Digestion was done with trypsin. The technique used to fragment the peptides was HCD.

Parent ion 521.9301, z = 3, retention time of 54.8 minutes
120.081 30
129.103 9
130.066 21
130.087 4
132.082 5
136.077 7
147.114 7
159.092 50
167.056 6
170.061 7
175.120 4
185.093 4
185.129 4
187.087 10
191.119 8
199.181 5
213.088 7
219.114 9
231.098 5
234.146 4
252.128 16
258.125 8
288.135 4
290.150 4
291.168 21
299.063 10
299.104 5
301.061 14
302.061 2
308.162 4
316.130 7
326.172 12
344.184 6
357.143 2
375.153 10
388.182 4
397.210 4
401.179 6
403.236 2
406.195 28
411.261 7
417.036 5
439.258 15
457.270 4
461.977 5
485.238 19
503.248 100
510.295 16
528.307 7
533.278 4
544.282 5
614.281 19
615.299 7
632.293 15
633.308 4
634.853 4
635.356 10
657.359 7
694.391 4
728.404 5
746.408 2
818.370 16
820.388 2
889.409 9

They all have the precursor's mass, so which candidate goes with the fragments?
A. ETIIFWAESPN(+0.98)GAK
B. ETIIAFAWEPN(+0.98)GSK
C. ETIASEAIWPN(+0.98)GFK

Option: B; peptide: ETIIAFAWEPN(+0.98)GSK. Per candidate, the matched b and y ions number 4 for A, 14 for B and 3 for C.

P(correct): 99%
Annotated peaks: y5 at 503.248, Imm-W at 159.092, Imm-F at 120.081, y4 at 406.195, y3 at 291.168, y5-H2O at 485.238, y6-H2O at 614.281, b5-H2O at 510.295, y7 at 818.370, y5²⁺ at 252.128, b4-H2O at 439.258, y6 at 632.293, b3-H2O at 326.172, y1-H2O at 129.103, y8 at 889.409, internal AF at 219.114, internal AW at 258.125, internal AF-CO at 191.119, b6-H2O at 657.359, internal WE at 316.130, b5 at 528.307, y1 at 147.114, b2-H2O at 213.088, b3 at 344.184, y7-NH3²⁺ at 401.179, b2 at 231.098, b7-H2O at 728.404, y2 at 234.146, b4 at 457.270, y1-NH3 at 130.087, internal AFA at 290.150, y4-H2O at 388.182, internal WE-CO at 288.135, internal IA at 185.129, internal IAFA at 403.236, b7 at 746.408, internal PN(+0.98)GS at 357.143